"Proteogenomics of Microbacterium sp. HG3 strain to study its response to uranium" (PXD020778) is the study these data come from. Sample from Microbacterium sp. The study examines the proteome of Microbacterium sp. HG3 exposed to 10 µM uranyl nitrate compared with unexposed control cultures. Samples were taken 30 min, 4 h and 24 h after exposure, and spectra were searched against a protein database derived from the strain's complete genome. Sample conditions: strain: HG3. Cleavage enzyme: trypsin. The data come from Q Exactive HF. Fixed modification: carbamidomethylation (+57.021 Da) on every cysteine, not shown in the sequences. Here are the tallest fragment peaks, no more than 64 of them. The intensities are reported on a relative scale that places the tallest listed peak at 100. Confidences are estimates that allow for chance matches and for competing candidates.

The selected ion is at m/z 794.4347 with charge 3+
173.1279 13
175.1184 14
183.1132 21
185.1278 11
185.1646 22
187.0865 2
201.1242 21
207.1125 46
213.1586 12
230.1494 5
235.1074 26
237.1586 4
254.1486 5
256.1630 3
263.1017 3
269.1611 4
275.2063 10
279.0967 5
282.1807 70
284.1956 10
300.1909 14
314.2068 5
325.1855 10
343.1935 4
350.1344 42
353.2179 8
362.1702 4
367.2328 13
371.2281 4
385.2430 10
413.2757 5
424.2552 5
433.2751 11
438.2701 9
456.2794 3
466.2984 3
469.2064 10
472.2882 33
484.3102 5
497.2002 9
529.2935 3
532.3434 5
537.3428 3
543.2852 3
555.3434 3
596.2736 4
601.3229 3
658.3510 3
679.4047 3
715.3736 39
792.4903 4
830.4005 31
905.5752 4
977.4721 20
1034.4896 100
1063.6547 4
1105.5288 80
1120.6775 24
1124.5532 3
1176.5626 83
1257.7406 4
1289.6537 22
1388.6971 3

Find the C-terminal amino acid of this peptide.
K (lysine).

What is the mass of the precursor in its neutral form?
The expression (m/z − 1.00728) × 3 evaluates to 2380.282 Da.

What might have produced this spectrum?
1. AYDFVKETVAHGGTILFVGTKK 99%

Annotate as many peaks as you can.
y2 275.2063, y4 433.2751, y5 532.3434, y6 679.4047, y7 792.4903, y8 905.5752, y10 1063.6547, y11 1120.6775, y12 1257.7406, b2 235.1074, b3 350.1344, b4 497.2002, b5 596.2736, b10 1124.5532, a2 207.1125, a4 469.2064, int(DFV) 362.1702, int(GTIL) 385.2430
Probable co-eluting peptide: VTVIAAGFDGGEPSLR, charge 2, m/z 794.92; its peaks: y1 175.1184, b2 201.1242, b3 300.1909, b4 413.2757, y4 472.2882, b5 484.3102, y6 658.3510, y7 715.3736, y8 830.4005, y10 1034.4896, y11 1105.5288, y12 1176.5626